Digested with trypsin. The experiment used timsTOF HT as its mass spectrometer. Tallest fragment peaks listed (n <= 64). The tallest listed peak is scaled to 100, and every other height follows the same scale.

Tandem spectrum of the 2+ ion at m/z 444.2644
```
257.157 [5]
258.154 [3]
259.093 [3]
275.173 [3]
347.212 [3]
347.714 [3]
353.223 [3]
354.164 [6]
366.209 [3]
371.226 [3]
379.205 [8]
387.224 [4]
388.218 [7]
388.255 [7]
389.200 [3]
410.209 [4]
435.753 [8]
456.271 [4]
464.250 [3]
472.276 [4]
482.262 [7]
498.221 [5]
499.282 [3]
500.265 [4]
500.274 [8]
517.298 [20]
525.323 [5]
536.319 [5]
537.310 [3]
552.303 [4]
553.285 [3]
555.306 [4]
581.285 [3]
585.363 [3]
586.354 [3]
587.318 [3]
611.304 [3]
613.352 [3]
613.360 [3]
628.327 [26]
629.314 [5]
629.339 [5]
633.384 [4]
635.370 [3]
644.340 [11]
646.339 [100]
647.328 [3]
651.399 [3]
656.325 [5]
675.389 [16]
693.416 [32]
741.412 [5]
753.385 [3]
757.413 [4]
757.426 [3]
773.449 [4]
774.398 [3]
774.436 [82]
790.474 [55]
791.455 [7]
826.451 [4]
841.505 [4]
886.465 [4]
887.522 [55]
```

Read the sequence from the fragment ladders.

Given a precursor m/z of 444.2644 and a charge of 2+, the neutral mass equals 886.514 Da.

Here is the y series, read from the C-terminus and starting from water plus a proton (19.018):
y2 275.173: +256.155 = perhaps K + Q (order unknown)
y3 388.255: +113.082 = L/I
y4 517.298: +129.043 = E
y5 646.339: +129.041 = E
y6 774.436: +128.097 = K
Subtracting the last y ion from MH+: 113.09 = L/I

b ladder, starting at 1.007 for a proton, read from the N-terminus:
b ion 371.226: +370.219 = a gap, left open
b ion 500.274: +129.048 = E
b ion 613.352: +113.078 = L/I
b ion 741.412: +128.060 = Q
MH+ - H2O - last b ion: 128.10 = K

LKEEIQK is the matched peptide, and its calculated mass is 886.512 Da. Caveat: nothing in these steps tells L from I.

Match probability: 99%
Peak identities: int EE (259.093), y2 (275.173), b3-H2O (353.223), b3 (371.226), y6-NH3²⁺ (379.205), y3 (388.255), prec-NH3²⁺ (435.753), a4 (472.276), b4-H2O (482.262), y4-H2O (499.282), b4 (500.274), y4 (517.298), a5 (585.363), b5 (613.352), y5-H2O (628.327), y5-NH3 (629.314), y5 (646.339), b6 (741.412), y6-NH3 (757.413), y6 (774.436), prec (887.522)